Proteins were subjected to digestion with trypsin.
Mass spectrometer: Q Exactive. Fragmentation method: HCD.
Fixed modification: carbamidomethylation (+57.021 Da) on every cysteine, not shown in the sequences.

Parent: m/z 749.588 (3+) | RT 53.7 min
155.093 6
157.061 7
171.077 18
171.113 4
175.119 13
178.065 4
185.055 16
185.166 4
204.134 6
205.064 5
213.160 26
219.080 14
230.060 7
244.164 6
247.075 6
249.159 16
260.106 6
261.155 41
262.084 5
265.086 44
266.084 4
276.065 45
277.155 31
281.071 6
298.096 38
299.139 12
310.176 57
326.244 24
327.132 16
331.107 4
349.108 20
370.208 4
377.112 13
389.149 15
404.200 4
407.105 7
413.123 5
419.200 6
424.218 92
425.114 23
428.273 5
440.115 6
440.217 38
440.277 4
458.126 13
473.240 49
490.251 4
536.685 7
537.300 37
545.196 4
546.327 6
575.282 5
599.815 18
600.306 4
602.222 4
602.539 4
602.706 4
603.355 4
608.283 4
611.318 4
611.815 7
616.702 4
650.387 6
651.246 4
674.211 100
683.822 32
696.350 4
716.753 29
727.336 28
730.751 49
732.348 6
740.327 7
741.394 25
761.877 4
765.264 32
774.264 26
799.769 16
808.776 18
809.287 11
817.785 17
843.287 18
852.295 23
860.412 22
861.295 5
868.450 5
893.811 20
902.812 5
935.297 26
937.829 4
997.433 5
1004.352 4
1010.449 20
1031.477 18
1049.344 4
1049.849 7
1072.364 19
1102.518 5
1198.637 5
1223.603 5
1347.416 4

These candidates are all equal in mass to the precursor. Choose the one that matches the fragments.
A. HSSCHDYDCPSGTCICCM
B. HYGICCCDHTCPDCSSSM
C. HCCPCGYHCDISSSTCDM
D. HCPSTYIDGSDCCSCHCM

Which one? C, HCCPCGYHCDISSSTCDM. b and y ions matched in the spectrum: 1 for A, 2 for B, 15 for C and 2 for D.

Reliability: almost certain, 99%
Annotated peaks:
y2-H2O 247.075
y2 265.086
b2 298.096
b5-H2O²⁺ 349.108
internal TCD 377.112
internal CDI 389.149
y3-H2O 407.105
internal HCD 413.123
y3 425.114
b3-H2O 440.115
b3 458.126
b8²⁺ 536.685
b9²⁺ 616.702
b10²⁺ 674.211
b11²⁺ 730.751
b12-H2O²⁺ 765.264
b12²⁺ 774.264
b13-H2O²⁺ 808.776
b13²⁺ 817.785
b14-H2O²⁺ 852.295
b14²⁺ 861.295
b15-H2O²⁺ 902.812
b7 935.297
b17²⁺ 1049.344
b17²⁺ isotope 1049.849
b8 1072.364
b10 1347.416